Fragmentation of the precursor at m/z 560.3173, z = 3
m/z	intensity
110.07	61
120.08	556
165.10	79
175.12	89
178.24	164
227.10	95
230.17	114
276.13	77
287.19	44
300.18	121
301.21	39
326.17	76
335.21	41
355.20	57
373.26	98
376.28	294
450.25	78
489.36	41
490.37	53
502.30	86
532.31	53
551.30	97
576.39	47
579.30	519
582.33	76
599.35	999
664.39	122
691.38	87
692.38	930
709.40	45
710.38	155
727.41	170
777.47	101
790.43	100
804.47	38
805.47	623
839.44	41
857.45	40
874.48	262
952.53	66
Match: [TMT6plex]-GYELLFQPEVVR
Confidence: 99%
Competing matches: none
Modified residues: a TMT 6/10/11-plex tag on the N-terminus; Observed mass: 1677.930 Da
Annotation:
y1+	175.12
y3+	373.26
y4+	502.30
y5+	599.35
y5++	300.18
y6+	727.41
y7+	874.48
b1+	287.19
b2+	450.25
b3+	579.30
b4+	692.38
b5+	805.47
b6+	952.53
y5-NH3+	582.33
y6-H2O+	709.40
y6-NH3+	710.38
y6-H2O++	355.20
y7-NH3+	857.45
a3+	551.30
a4+	664.39
a5+	777.47
int. PE	227.10
int. FQ	276.13
int. PEV	326.17
immonium F	120.08
intact tag	230.17

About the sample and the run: Biological source: Felis catus. Sample details: material: kidney medulla. Protein digestion was performed with trypsin. Run on Orbitrap Fusion Lumos.